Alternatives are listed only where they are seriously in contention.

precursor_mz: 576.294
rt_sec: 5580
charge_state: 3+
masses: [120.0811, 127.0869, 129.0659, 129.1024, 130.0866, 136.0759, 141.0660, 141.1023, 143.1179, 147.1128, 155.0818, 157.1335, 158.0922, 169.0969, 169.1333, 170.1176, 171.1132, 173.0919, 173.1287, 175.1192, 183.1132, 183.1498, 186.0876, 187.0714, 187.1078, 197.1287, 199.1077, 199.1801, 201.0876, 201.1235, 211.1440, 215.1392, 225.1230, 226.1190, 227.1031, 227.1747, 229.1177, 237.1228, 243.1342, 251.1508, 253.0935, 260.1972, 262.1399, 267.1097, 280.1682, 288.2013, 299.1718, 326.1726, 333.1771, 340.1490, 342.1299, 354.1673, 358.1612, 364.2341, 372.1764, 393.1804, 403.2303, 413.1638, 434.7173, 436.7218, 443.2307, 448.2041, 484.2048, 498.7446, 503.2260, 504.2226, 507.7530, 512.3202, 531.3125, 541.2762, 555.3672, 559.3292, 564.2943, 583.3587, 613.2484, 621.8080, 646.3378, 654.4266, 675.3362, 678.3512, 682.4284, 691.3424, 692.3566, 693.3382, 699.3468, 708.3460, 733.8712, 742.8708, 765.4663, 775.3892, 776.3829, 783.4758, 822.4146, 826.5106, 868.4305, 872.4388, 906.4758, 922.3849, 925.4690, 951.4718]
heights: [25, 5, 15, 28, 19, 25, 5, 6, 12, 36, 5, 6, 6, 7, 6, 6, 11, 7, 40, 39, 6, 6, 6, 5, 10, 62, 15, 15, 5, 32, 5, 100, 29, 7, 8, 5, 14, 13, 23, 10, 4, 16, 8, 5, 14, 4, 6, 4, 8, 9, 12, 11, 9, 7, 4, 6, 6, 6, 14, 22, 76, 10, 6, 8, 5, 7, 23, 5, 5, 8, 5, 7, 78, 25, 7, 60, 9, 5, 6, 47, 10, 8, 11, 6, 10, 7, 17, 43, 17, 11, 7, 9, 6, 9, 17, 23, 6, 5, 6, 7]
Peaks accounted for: y1 175.12, y3 403.23, y4 559.33, y4 2+ 280.17, y7 2+ 443.23, y8 2+ 507.75, y9 2+ 564.29, y10 2+ 621.81, y11 2+ 678.35, y12 2+ 742.87, b2 243.13, b3 372.18, y1-NH3 158.09, y7-NH3 868.43, y7-NH3 2+ 434.72, y8-H2O 2+ 498.74, y12-H2O 2+ 733.87, b2-H2O 225.12, b3-H2O 354.17, a2 215.14, internal EP-CO 199.11, internal LD-CO 201.12, internal EP 227.10, internal LD 229.12, internal ELD-H2O 340.15, internal ELD 358.16
Top candidate: EIELDIEPNDRVER, probability 99%
Calculated monoisotopic mass: 1725.8533 Da
Backbone bonds with an ion: 9 of 13
Protein match: Ubiquitin-like protein NEDD8 (ned-8, Q93725)
Protein positions: 12-25
Taxon: Caenorhabditis elegans
Residues the ladder does not order: E1-I2, P8-D10, V12-E13

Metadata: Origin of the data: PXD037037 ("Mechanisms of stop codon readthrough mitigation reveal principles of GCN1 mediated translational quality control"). The study covers Caenorhabditis elegans and Homo sapiens. The protease used was trypsin. Data were collected with HCD fragmentation on Q Exactive HF.